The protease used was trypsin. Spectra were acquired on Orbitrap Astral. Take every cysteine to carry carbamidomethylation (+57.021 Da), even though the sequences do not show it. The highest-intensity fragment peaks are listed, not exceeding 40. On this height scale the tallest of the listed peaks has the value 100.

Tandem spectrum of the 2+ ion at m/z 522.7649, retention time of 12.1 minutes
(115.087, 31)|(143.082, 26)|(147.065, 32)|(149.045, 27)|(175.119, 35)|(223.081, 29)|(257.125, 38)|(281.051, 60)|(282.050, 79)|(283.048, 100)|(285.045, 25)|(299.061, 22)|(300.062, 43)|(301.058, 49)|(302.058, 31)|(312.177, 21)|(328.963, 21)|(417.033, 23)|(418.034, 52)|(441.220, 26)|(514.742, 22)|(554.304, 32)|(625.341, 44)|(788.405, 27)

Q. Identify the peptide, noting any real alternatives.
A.
- AANYALEHR (prob. 99%)

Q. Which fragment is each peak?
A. 175.119 [y1 +R]; 312.177 [y2 +H]; 441.220 [y3 +E]; 554.304 [y4 +L]; 625.341 [y5 +A]; 788.405 [y6 +Y]; 143.082 [b2 +AA]; 257.125 [b3 +N]; 115.087 [a2]

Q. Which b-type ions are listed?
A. b2 and b3.